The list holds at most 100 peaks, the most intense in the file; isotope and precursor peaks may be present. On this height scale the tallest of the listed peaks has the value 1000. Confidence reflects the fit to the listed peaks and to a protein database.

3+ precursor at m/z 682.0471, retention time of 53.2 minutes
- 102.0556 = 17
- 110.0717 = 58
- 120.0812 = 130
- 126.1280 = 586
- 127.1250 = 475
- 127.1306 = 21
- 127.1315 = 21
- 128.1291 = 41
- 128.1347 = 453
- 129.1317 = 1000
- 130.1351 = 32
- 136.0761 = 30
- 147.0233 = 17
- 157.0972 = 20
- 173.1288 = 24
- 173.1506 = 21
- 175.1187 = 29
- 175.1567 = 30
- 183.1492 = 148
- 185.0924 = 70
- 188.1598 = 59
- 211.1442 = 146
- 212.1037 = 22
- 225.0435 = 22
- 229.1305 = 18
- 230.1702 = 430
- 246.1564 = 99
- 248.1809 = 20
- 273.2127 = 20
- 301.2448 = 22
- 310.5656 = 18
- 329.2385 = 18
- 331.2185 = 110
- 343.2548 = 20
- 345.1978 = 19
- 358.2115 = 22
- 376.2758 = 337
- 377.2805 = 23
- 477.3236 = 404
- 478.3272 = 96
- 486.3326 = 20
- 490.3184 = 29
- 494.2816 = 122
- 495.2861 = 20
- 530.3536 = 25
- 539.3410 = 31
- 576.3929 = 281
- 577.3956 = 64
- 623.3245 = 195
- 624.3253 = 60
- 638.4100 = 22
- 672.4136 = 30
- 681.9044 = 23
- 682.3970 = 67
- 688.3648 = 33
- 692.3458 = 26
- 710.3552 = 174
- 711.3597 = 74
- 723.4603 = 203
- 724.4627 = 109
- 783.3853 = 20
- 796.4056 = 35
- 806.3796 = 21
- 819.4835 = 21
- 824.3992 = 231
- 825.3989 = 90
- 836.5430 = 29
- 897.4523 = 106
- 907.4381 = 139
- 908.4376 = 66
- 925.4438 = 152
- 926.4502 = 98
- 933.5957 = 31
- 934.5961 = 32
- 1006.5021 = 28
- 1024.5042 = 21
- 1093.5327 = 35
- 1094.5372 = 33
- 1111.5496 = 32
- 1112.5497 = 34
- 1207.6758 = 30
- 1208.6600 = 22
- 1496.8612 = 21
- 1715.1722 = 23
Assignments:
y1 +K[+229.1629] 376.28
y2 +T 477.32
y3 +V 576.39
y4 +F 723.46
y5 +L 836.54
y6 +P 933.60
b1 +[+229.1629]-T 331.22
b2 +Y 494.28
b3 +E 623.32
b4 +S 710.36
b5 +N 824.40
b6 +T 925.44
b8 +VS 1111.55
b4-H2O 692.35
b6-H2O 907.44
b7-H2O 1006.50
b8-H2O 1093.53
a5 796.41
a6 897.45
int. SP-CO 157.10
int. PL-CO 183.15
int. SP 185.09
int. PL 211.14
int. PLF 358.21
E immonium 102.06
F immonium 120.08
Y immonium 136.08
cleaved tag 230.17
reporter ion 126.13
reporter ion 127.13
reporter ion 127.13
reporter ion 127.13
reporter ion 128.13
reporter ion 128.13
reporter ion 129.13
reporter ion 130.14
y1 M+1 377.28
y2 M+1 478.33
b2 M+1 495.29
y3 M+1 577.40
b3 M+1 624.33
b4 M+1 711.36
y4 M+1 724.46
b5 M+1 825.40
b6-H2O M+1 908.44
b6 M+1 926.45
y6 M+1 934.60
b8-H2O M+1 1094.54
b8 M+1 1112.55
Sequence: [+229.1629]-TYESNTVSPLFVTK[+229.1629] - near certain
Elemental formula: C88[13C]8H152N18[15N]2O28 | Calculated mass: 2043.1294 Da | Intensity explained: 88% | Cleavages seen: 12 of 13 | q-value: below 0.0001 | Protein match: Uncharacterized protein LOC550490 (zgc:86794, Q568E7) | Position in protein: 116-129 | Species: Danio rerio | Measured neutral mass: 2043.119 Da

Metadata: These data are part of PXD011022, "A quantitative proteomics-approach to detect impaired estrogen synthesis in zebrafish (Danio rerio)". In terms of species, the sample is from Danio rerio. The sample: material: testis; time: 21 days exposure. The protein sample was treated with trypsin for digestion. Run on Q Exactive.